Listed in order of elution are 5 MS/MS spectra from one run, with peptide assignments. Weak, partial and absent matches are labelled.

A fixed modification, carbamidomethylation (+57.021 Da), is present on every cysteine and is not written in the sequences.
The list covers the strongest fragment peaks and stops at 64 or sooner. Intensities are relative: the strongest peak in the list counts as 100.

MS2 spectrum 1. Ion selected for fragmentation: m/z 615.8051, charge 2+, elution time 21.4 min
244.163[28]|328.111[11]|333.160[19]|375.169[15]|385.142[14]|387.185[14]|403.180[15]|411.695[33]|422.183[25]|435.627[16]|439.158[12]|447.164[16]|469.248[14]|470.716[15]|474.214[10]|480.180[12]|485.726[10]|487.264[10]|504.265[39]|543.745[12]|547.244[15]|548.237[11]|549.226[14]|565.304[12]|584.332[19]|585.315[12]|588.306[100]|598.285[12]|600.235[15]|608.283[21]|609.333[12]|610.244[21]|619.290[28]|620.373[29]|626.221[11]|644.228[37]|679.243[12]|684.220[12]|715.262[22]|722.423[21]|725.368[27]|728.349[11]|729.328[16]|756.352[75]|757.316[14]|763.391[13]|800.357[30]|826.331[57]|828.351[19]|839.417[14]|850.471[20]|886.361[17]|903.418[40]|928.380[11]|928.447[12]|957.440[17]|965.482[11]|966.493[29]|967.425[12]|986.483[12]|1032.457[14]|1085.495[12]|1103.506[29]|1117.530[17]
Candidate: LMFNHGEQVR, probability 99%
Theoretical neutral mass: 1229.5975 Da
Intensity explained: 17%
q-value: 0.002
Marked peaks:
  411.70 y7-17^2
  588.31 y5
  725.37 y6
  839.42 y7
  957.44 b8
  986.48 y8
  1117.53 y9

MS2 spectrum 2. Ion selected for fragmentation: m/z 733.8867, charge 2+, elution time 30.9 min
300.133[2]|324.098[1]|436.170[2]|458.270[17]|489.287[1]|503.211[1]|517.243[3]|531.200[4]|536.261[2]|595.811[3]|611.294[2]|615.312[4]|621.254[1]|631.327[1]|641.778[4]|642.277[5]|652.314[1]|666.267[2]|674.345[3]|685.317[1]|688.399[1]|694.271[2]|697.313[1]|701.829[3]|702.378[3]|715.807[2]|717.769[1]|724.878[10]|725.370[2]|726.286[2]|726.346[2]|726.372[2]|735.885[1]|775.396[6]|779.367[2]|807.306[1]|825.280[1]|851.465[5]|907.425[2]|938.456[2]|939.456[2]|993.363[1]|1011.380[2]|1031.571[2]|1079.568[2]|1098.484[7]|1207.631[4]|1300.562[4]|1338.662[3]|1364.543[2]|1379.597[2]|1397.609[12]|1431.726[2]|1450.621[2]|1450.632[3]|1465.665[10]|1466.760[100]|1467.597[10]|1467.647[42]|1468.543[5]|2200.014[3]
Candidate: KMQEVYQLNSVK, probability 90%
Theoretical neutral mass: 1465.7599 Da
Intensity explained: 42%
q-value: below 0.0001
Marked peaks:
  517.24 b4
  595.81 y10-17^2
  611.29 b10^2
  652.31 b11-17^2
  688.40 y6
  724.88 precursor-18^2
  725.37 precursor-17^2
  779.37 b6
  851.47 y7
  907.43 b7
  1079.57 y9
  1207.63 y10
  1338.66 y11
  1466.76 precursor

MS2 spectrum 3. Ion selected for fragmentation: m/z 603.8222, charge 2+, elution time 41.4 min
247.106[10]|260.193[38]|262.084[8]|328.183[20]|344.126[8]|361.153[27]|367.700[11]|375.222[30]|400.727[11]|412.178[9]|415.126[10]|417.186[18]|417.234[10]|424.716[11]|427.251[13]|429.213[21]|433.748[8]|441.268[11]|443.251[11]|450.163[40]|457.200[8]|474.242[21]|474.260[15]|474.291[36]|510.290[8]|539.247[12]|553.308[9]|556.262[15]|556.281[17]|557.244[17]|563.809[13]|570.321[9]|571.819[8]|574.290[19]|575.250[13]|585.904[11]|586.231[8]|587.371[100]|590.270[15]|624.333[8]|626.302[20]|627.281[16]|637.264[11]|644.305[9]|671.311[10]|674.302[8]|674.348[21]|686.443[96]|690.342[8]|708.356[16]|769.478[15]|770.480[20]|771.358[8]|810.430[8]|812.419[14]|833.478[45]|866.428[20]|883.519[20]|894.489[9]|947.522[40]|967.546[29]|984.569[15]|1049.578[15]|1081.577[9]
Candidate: ASTNM[Oxidation]VIVDIK, probability 50%; ASTNM[Oxidation]VLVDIK, probability 50%
Marked peaks, assuming the first:
  260.19 y2
  328.18 internal-IVD
  361.15 internal-NM[Oxidation]V
  375.22 y3
  427.25 internal-VIVD
  441.27 internal-IVDI
  450.16 internal-STNM[Oxidation]
  457.20 b5-64
  474.26 y8^2
  474.29 y4
  571.82 precursor-64^2
  587.37 y5
  686.44 y6
  769.48 y7-64
  833.48 y7
  883.52 y8-64
  947.52 y8
  984.57 y9-64

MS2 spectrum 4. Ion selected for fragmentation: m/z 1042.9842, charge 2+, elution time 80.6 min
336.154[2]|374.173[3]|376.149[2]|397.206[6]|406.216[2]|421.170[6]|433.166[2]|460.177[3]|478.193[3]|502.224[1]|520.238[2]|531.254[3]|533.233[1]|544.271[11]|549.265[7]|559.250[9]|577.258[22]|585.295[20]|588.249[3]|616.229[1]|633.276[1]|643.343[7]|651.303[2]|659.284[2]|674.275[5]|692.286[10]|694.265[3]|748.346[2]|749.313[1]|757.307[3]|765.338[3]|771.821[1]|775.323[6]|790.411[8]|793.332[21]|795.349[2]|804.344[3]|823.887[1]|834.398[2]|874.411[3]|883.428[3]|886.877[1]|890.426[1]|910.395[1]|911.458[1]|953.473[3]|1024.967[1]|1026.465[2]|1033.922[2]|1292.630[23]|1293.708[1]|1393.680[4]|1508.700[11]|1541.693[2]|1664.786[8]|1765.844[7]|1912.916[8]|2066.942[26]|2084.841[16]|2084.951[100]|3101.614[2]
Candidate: GDFTGVDTPNQYFVFSYK, probability 99%
Theoretical neutral mass: 2083.9527 Da
Intensity explained: 72%
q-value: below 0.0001
Marked peaks:
  397.21 y3
  421.17 b4
  460.18 b5-18
  478.19 b5
  544.27 y4
  549.27 a6
  559.25 b6-18
  577.26 b6
  643.34 y5
  674.28 b7-18
  692.29 b7
  765.34 a8
  775.32 b8-18
  790.41 y6
  793.33 b8
  823.89 y14-18^2
  874.41 y15-18^2
  883.43 y15^2
  953.47 y7
  1292.63 y10
  1393.68 y11
  1508.70 y12
  1541.69 b14
  1664.79 y14
  1765.84 y15
  1912.92 y16
  2084.95 precursor

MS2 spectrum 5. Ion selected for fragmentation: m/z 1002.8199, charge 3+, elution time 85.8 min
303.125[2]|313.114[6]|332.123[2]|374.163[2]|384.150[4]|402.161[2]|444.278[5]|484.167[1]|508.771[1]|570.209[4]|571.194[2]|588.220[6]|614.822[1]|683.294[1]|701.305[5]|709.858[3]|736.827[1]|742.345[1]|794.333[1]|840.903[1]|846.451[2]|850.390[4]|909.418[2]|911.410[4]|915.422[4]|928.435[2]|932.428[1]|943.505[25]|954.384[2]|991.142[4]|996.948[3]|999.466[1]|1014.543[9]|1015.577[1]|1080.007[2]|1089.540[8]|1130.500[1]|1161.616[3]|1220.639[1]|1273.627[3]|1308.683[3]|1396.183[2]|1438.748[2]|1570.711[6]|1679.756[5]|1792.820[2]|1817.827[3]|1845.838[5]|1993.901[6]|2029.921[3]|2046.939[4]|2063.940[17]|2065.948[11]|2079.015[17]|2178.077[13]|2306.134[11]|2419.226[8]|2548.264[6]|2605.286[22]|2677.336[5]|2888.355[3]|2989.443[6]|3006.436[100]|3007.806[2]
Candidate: ESNAGELQVSDGHFVQFFAPSDLSPLSK, probability 99%
Theoretical neutral mass: 3005.4407 Da
Intensity explained: 76%
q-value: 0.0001
Marked peaks:
  303.13 a3
  313.11 b3-18
  374.16 a4
  384.15 b4-18
  402.16 b4
  444.28 y4
  570.21 b6-18
  571.19 b6-17
  588.22 b6
  683.29 b7-18
  701.31 b7
  846.45 y8
  911.41 b9-17
  928.44 b9
  943.51 y9
  996.95 b18^2
  1014.54 y10
  1089.54 y20^2
  1130.50 b11
  1161.62 y11
  1308.68 y12
  1570.71 b15
  1845.84 b17
  2063.94 b19
  2079.02 y19
  2178.08 y20
  2306.13 y21
  2419.23 y22
  2548.26 y23
  2605.29 y24
  3006.44 precursor

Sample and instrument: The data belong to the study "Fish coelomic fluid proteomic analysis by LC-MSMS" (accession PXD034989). Enzyme used for proteolysis: trypsin. Instrument for these spectra: timsTOF Pro.